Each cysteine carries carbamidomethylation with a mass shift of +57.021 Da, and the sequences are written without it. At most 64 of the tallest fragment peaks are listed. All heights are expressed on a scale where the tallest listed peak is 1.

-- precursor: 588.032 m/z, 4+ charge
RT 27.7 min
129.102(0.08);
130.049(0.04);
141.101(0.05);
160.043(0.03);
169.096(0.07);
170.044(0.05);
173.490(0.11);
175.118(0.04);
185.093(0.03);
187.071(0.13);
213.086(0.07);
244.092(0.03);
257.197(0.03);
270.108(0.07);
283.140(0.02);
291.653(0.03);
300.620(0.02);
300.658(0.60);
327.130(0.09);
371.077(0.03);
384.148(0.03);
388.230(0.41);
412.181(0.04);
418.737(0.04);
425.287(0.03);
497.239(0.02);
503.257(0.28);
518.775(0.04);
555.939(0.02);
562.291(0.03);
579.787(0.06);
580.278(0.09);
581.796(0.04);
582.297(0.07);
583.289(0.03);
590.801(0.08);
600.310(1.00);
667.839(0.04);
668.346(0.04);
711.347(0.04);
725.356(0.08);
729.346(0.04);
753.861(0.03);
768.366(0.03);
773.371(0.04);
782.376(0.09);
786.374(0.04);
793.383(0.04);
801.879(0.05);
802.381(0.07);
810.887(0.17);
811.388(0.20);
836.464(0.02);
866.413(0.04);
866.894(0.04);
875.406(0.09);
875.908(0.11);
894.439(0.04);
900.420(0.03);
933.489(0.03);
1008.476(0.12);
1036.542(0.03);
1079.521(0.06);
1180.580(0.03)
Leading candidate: KKPAPDAQAESGPGDGGGEPDGGVR, probability 99%
Modified residues: none; Chemical formula: C96H153N31O38; Calculated mass: 2348.0993 Da; Bonds covered: 15 of 24; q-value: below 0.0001; Measured neutral mass: 2348.099 Da; Stretches of unproven order: P3-A4, P5-Q8, A9-E10, P13-G14, G22-V24
Interpreted peaks: b2++ = 129.102, internal PA-CO = 141.101, internal PA = 169.096, y1 = 175.118, internal PD-CO = 185.093, internal DA = 187.071, internal PD = 213.086, internal GGE = 244.092, b2 = 257.197, internal PGD = 270.108, y6-H2O++ = 291.653, y6++ = 300.658, internal GPGD = 327.130, internal PGDGG = 384.148, y4 = 388.230, internal PDAQ = 412.181, b8++ = 418.737, b4 = 425.287, y5 = 503.257, b10++ = 518.775, b11++ = 562.291, b12-H2O++ = 581.796, y6-H2O = 582.297, y6-NH3 = 583.289, b12++ = 590.801, y6 = 600.310, b14++ = 667.839, b14++ 13C = 668.346, y7-H2O = 711.347, b15++ = 725.356, y7 = 729.346, b16++ = 753.861, y8-H2O = 768.366, b17-H2O++ = 773.371, b17++ = 782.376, y8 = 786.374, b18-H2O++ = 801.879, b18-NH3++ = 802.381, b18++ = 810.887, b18++ 13C = 811.388, b8 = 836.464, b19-NH3++ = 866.894, b19++ = 875.406, b19++ 13C = 875.908, y10 = 900.420, b10 = 1036.542

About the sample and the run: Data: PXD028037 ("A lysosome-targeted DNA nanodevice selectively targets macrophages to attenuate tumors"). Sampled organism(s): Mus musculus. Protein cleavage by trypsin. Spectra from Orbitrap Fusion Lumos, fragmentation method HCD.